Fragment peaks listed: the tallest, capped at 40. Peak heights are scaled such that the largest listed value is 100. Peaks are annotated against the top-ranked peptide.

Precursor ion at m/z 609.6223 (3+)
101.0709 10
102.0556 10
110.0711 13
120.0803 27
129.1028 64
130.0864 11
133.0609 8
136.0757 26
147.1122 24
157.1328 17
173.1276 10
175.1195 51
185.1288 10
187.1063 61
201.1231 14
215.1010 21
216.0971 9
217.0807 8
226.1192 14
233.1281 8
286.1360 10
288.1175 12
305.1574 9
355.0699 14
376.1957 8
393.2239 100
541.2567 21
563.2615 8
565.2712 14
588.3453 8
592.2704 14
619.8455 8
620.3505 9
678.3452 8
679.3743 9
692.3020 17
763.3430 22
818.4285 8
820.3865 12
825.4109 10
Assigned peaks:
- immonium Q, 101.0709
- immonium E, 102.0556
- immonium F, 120.0803
- y_1, 175.1195
- y_4, 563.2615
- y_5, 692.3020
- b_6, 763.3430
- y_6, 820.3865
Candidate sequences:
1. FRTDNEPFKEEMQR (very likely)
Modifications: none
Observed mass: 1825.845 Da
Order taken from the database: F1-E6, P7-F8, E11-Q13

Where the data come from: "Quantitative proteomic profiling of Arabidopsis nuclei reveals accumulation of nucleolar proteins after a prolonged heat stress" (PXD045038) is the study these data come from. Origin (species): Arabidopsis thaliana. Experimental condition: strain: Col-0; material: seedling nuclei; time: 15-day-old seedlings; medium: MS medium with 1% sucrose; extract: nuclear protein extract. Protease used: trypsin. Acquisition instrument: Q Exactive Plus.